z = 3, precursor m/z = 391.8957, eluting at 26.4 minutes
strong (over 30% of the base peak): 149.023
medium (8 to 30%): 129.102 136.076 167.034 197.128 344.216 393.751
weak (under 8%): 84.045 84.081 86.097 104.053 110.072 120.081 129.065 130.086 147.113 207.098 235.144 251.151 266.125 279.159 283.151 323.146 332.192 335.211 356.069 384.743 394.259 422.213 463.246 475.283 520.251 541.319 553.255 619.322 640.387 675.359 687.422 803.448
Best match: (pyro)-QIYVGRAQKK (probable)
PTMs: cyclisation to pyroglutamate on the N-terminus | Mass error: -1.1 ppm | Intensity explained: 33% | Stretches of unproven order: Q1-I2, G5-K9
Annotated peaks:
84.045  a1
84.081  immonium K-NH3
86.097  immonium L/I
129.102  y1-H2O
130.086  y1-NH3
136.076  immonium Y
147.113  y1
197.128  a2
344.216  y6(2+)
393.751  y7(2+)
475.283  y8(2+)
687.422  y6

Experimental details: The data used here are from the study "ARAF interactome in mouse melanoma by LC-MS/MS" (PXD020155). Source organism: Mus musculus. Sample details: strain: NRAS-mutated mouse melanoma cells; material: cultured melanoma cells; medium: HAM F-12 with 10% fetal bovine serum; extract: anti-ARAF immunoprecipitation, on-bead tryptic digest. Proteolytic enzyme: trypsin. The fragmentation method was HCD, and the measurements were made on Q Exactive HF-X.